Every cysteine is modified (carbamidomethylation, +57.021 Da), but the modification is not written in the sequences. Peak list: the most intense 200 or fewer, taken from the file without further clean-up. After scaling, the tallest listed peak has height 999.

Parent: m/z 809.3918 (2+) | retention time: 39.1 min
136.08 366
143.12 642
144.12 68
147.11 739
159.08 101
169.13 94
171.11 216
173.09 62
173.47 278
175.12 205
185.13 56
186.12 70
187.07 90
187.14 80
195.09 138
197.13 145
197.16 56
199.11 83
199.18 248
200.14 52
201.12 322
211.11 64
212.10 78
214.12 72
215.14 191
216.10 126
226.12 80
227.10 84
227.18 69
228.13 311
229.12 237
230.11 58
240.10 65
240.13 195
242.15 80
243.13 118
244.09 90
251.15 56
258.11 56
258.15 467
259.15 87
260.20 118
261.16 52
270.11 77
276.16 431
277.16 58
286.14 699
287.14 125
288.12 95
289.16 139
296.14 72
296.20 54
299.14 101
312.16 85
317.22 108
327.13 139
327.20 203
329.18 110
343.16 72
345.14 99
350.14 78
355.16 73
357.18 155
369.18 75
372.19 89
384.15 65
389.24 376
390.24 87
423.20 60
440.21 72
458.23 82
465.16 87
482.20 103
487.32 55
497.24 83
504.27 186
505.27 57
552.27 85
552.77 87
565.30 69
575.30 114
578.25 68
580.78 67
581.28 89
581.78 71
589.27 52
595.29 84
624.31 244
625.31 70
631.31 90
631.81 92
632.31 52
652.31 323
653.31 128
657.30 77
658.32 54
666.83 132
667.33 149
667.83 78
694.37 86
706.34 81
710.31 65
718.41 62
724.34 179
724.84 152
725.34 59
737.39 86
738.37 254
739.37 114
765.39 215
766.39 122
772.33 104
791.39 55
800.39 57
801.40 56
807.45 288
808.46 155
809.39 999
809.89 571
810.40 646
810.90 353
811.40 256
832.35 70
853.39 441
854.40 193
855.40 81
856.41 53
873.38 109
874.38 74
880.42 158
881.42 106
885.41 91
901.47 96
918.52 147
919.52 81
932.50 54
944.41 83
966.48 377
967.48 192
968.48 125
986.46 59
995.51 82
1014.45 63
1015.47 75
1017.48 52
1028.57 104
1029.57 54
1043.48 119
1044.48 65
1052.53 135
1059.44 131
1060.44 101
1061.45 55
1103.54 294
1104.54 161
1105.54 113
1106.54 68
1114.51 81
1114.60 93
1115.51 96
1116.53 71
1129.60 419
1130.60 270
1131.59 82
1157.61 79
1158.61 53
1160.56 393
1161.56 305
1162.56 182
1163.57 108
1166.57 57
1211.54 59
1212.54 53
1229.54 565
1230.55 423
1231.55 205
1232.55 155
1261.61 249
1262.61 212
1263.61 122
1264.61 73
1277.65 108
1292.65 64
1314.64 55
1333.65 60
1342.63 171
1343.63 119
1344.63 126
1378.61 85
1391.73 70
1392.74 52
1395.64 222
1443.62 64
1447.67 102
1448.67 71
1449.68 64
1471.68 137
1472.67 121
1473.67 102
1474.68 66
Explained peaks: 147.11 = y1, 276.16 = y2, 389.24 = y3, 504.27 = y4, 575.30 = y5, 738.37 = y6, 853.39 = y7, 966.48 = y8, 1103.54 = y9, 552.27 = y9^2, 1160.56 = y10, 580.78 = y10^2, 1261.61 = y11, 631.31 = y11^2, 666.83 = y12^2, 1447.67 = y13, 724.34 = y13^2, 171.11 = b2, 286.14 = b3, 357.18 = b4, 458.23 = b5, 652.31 = b7, 765.39 = b8, 880.42 = b9, 1043.48 = b10, 1114.51 = b11, 1229.54 = b12, 1342.63 = b13, 1471.68 = b14, 1314.64 = y12-H2O, 658.32 = y12-NH3^2, 440.21 = b5-H2O, 497.24 = b6-H2O, 1211.54 = b12-H2O, 143.12 = a2, 258.15 = a3, 329.18 = a4, 624.31 = a7, 737.39 = a8, 800.39 = precursor-H2O^2, 809.39 = precursor^2, 159.08 = internal-TG, 173.09 = internal-AT, 187.07 = internal-DA, 195.09 = internal-GH, 201.12 = internal-ID-CO, 212.10 = internal-ATG-H2O, 215.14 = internal-LE-CO, 229.12 = internal-ID, 230.11 = internal-ATG, 243.13 = internal-LE, 251.15 = internal-HI, 270.11 = internal-DAT-H2O, 288.12 = internal-DAT, 296.14 = internal-TGH, 345.14 = internal-DATG, 350.14 = internal-DYA, 423.20 = internal-GHID, 465.16 = internal-DYAD, 136.08 = Imm-Y, 144.12 = a2 isotope, 259.15 = a3 isotope, 277.16 = y2 isotope, 287.14 = b3 isotope, 390.24 = y3 isotope, 505.27 = y4 isotope, 552.77 = y9^2 isotope, 581.28 = y10^2 isotope, 581.78 = y10^2 2nd isotope, 625.31 = a7 isotope, 631.81 = y11^2 isotope, 632.31 = y11^2 2nd isotope, 653.31 = b7 isotope, 667.33 = y12^2 isotope, 667.83 = y12^2 2nd isotope, 724.84 = y13^2 isotope, 725.34 = y13^2 2nd isotope, 739.37 = y6 isotope, 766.39 = b8 isotope, 809.89 = precursor^2 isotope, 810.40 = precursor^2 2nd isotope, 810.90 = precursor^2 3rd isotope, 854.40 = y7 isotope, 855.40 = y7 2nd isotope, 856.41 = y7 3rd isotope, 881.42 = b9 isotope, 967.48 = y8 isotope, 968.48 = y8 2nd isotope, 1044.48 = b10 isotope, 1104.54 = y9 isotope, 1105.54 = y9 2nd isotope, 1106.54 = y9 3rd isotope, 1115.51 = b11 isotope, 1161.56 = y10 isotope, 1162.56 = y10 2nd isotope, 1163.57 = y10 3rd isotope, 1212.54 = b12-H2O isotope, 1230.55 = b12 isotope, 1231.55 = b12 2nd isotope, 1232.55 = b12 3rd isotope, 1262.61 = y11 isotope, 1263.61 = y11 2nd isotope, 1264.61 = y11 3rd isotope, 1343.63 = b13 isotope, 1344.63 = b13 2nd isotope, 1448.67 = y13 isotope, 1449.68 = y13 2nd isotope, 1472.67 = b14 isotope, 1473.67 = b14 2nd isotope, 1474.68 = b14 3rd isotope
Putative IDs:
1. GIDATGHIDYADLEK (confidence 99%)
Modifications: none
Theoretical neutral mass: 1616.7682 Da
Error: +0.5 ppm
Share of listed intensity explained: 68%
Bonds covered: 13 of 14
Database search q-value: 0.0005
Precursor neutral mass: 1616.769 Da
Specificity: one end was not made by the enzyme
Residues the ladder does not order: G1-I2

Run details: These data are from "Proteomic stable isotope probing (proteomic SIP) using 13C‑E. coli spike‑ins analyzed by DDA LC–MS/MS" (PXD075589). Sample details: organism: mouse gut microbiome with Escherichia coli spike-in; material: feces peptides spiked with E. coli peptides; treatment: 13C-labeled E. coli peptide spike-in; dose: 2 atom% 13C. Peptides were generated by digestion with trypsin. The instrument in this experiment was Orbitrap Fusion; ions were fragmented by HCD.